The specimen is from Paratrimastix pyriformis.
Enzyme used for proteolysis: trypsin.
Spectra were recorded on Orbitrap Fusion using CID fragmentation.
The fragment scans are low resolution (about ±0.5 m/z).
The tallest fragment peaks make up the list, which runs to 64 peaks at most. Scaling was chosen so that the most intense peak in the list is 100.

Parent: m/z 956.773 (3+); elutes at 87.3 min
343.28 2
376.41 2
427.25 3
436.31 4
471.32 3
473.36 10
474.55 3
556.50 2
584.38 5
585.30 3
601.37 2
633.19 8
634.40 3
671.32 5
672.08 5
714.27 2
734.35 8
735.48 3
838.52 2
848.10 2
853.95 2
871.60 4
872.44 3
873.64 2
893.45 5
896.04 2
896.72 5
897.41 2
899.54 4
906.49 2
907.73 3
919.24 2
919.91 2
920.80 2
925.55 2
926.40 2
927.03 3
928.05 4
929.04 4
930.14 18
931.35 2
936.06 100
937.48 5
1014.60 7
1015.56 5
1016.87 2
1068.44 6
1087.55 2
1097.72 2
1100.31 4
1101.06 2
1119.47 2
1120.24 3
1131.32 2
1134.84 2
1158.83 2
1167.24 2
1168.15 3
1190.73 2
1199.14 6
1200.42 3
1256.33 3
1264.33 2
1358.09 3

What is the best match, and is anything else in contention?
(tmt)-IQISPMDC(cam)M(ox)GC(cam)EAC(cam)VHTC(cam)PK(tmt) - 95%

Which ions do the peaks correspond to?
343.28 [b1]; 376.41 [y1]; 436.31 [y5++]; 471.32 [b2]; 473.36 [y2]; 474.55 [y2 M+1]; 584.38 [b3]; 734.35 [y4]; 735.48 [y4 M+1]; 899.54 [b6]; 928.05 [y13++]; 1014.60 [b7]; 1015.56 [b7 M+1]

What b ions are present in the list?
b1, b2, b3, b6 and b7.

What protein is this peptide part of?
Pyruvate:ferredoxin oxidoreductase (PAPYR_12211, A0ABQ8U3W5), residues 1456 to 1475.